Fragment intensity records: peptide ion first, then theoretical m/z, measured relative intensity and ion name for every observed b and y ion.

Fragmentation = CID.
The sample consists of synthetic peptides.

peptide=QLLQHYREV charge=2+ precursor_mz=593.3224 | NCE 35
534.78;100(b8++)  703.35;89(y5+)  566.29;82(y4+)  944.49;43(y7+)  403.23;43(y3+)  831.41;41(y6+)  472.75;35(y7++)  355.23;30(b3+)  529.29;30(y8++)  242.15;20(b2+)
352.18;19(y5++)  470.26;16(b7++)  783.41;15(b6+)  620.35;13(b5+)  416.21;11(y6++)  483.29;7(b4+)  939.52;4(b7+)  247.13;3(y2+)  1057.58;1(y8+)  392.21;1(b6++)
1068.56;1(b8+)

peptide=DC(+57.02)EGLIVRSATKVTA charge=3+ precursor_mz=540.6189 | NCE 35
672.90;100(y13++)  608.37;60(y12++)  523.32;27(y10++)  276.06;12(b2+)  579.86;10(y11++)  519.31;10(y5+)  688.30;9(b6+)  466.78;9(y9++)  715.38;8(b13++)  765.90;8(b14++)
417.25;7(y8++)  472.24;6(b8++)  677.38;5(y7+)  405.11;5(b3+)  575.21;4(b5+)  515.75;4(b9++)  601.80;3(b11++)  462.13;3(b4+)  590.35;3(y6+)  418.27;3(y4+)
665.84;3(b12++)  551.27;2(b10++)  191.10;2(y2+)  290.17;2(y3+)  752.91;2(y14++)  787.37;2(b7+)  339.20;1(y7++)  260.16;1(y5++)  833.48;1(y8+)  943.47;1(b8+)
932.55;1(y9+)  1202.58;1(b11+)  1030.50;1(b9+)

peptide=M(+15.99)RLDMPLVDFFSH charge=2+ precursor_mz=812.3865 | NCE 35
1087.53;100(b9+)  532.25;72(b4+)  537.25;69(y4+)  1468.70;68(b12+)  972.50;67(b8+)  1092.52;63(y9+)  652.27;58(y5+)  1381.66;58(b11+)  663.30;58(b5+)  961.48;48(y8+)
873.43;37(b7+)  1234.60;33(b10+)  751.34;26(y6+)  243.11;23(y2+)  390.18;19(y3+)  544.27;17(b9++)  734.85;14(b12++)  617.80;11(b10++)  486.75;10(b8++)  660.82;7(y11++)
1320.63;5(y11+)  1207.55;5(y10+)  604.28;4(y10++)  691.34;4(b11++)  864.43;3(y7+)  380.68;3(b6++)  417.23;3(b3+)  546.76;3(y9++)  481.24;2(y8++)  304.14;1(b2+)
376.17;1(y6++)  437.22;1(b7++)